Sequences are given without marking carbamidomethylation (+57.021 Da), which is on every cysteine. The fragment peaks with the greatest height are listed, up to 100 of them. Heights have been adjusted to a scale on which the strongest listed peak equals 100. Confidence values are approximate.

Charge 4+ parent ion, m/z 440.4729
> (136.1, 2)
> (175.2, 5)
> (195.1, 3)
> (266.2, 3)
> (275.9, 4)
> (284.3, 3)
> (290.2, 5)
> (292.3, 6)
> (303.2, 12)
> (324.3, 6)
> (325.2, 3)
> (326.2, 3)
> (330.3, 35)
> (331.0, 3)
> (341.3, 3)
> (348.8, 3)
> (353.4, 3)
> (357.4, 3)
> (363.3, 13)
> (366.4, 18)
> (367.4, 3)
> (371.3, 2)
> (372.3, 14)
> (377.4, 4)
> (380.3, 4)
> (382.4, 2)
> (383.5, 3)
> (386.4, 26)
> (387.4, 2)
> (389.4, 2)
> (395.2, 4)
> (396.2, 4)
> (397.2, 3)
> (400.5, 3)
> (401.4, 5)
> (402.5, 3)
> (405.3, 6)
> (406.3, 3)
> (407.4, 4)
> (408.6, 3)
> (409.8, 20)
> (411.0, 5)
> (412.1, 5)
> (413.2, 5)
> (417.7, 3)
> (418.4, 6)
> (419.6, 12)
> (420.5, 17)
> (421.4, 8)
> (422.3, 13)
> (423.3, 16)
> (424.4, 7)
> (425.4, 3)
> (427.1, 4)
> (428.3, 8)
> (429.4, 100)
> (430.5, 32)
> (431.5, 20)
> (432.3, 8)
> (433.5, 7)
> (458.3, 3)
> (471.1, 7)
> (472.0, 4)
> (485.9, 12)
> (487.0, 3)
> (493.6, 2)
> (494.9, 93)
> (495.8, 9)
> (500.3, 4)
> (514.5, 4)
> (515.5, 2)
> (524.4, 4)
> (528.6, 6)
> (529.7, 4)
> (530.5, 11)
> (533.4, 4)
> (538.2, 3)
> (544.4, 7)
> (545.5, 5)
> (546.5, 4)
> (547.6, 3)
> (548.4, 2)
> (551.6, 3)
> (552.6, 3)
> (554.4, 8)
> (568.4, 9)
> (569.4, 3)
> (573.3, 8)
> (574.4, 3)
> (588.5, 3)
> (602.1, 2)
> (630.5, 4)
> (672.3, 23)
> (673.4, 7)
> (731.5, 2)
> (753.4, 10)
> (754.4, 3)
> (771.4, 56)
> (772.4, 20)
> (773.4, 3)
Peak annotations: 175.2 is y1, 303.2 is y3, 568.4 is y5, 731.5 is y6, 366.4 is y6 2+, 409.8 is y7 2+, 494.9 is y9 2+, 330.3 is y9 3+, 363.3 is y10 3+, 530.5 is y15 3+, 500.3 is b5, 672.3 is b7, 771.4 is b8, 386.4 is b8 2+, 422.3 is y4-H2O, 429.4 is y8-H2O 2+, 485.9 is y9-H2O 2+, 753.4 is b8-H2O, 136.1 is imm. Y, 569.4 is y5 iso1, 673.4 is b7 iso1, 754.4 is b8-H2O iso1, 772.4 is b8 iso1
Candidates:
  VASIEGDVLGSYQHGAR (confidence 0.50)
  VASLEGDVLGSYQHGAR (confidence 0.50)

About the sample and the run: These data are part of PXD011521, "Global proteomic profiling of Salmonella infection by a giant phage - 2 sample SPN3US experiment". Digestion enzyme: trypsin. Instrument for these spectra: LTQ Orbitrap Velos. Fragments were measured at unit resolution, so match them within 0.5 m/z.